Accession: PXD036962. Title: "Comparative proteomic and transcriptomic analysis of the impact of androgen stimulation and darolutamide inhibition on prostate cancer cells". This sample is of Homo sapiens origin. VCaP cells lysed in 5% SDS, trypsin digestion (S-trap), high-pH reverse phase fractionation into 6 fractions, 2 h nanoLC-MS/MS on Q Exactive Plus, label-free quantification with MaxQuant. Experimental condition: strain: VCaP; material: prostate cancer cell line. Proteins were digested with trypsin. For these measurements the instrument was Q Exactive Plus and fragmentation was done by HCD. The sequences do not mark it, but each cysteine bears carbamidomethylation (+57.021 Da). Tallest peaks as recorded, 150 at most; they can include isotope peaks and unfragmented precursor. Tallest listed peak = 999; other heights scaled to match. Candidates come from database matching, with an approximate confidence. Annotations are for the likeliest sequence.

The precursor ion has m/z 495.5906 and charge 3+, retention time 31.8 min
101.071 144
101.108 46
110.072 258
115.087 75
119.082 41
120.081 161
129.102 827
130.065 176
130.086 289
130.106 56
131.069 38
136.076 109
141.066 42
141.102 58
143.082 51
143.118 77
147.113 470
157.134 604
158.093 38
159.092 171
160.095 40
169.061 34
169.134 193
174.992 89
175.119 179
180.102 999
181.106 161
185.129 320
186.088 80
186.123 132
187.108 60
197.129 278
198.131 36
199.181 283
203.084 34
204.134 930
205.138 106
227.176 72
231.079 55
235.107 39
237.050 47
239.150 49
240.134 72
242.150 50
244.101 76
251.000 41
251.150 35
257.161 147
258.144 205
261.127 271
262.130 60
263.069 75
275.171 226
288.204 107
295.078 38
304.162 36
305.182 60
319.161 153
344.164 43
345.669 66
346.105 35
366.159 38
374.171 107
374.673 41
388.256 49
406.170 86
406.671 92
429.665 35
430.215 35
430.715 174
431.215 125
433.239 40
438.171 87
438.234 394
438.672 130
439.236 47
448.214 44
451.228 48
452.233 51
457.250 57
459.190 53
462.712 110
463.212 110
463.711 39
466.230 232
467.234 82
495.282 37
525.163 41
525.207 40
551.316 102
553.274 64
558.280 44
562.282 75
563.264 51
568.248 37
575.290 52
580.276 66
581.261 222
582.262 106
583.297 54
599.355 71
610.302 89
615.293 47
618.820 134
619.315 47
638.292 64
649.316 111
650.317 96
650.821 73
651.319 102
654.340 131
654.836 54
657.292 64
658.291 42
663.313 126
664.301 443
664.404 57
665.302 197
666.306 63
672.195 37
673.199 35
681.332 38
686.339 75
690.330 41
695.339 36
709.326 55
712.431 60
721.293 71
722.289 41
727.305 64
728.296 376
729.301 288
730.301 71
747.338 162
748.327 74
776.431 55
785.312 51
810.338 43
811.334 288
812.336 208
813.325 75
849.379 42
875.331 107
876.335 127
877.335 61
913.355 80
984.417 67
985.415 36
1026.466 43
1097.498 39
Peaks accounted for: 129.102 -> y(1)-18; 157.134 -> a(2); 147.113 -> y(1); 185.129 -> b(2); 130.086 -> y(1)-17; 110.072 -> immonium H; 275.171 -> y(2); 258.144 -> y(2)-17; 257.161 -> y(2)-18; 101.071 -> immonium Q; 654.340 -> y(12)-64^2; 686.339 -> y(12)^2; 599.355 -> y(5)-64; 712.431 -> y(6)-64; 457.250 -> y(7)^2; 130.106 -> y(1)-18 iso1; 709.326 -> b(7); 776.431 -> y(6); 654.836 -> y(12)-64^2 iso1; 388.256 -> y(3); 101.108 -> immonium K; 558.280 -> y(9)^2; 1097.498 -> b(10); 681.332 -> a(7)
ID: LAANSDHLM[Oxidation]QIQK
Estimated probability: 0.99
Molecular formula: C62H105N19O21S; Mass error: +3.1 ppm; Explained intensity: 24%; Bonds covered: 8 of 12; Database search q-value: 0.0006; From protein: Integrator complex subunit 13 (INTS13, Q9NVM9); Protein positions: 189-201; Organism: Homo sapiens; Residues whose order the peaks leave open: A3-N4, S5-D6, L8-Q10
Probable second peptide in the scan: LM[Oxidation]M[Oxidation]DFDGK (2+), giving 204.134 -> y(2); 261.127 -> b(2); 319.161 -> y(3); 466.230 -> y(4); 581.261 -> y(5); 728.296 -> y(6); 875.331 -> y(7)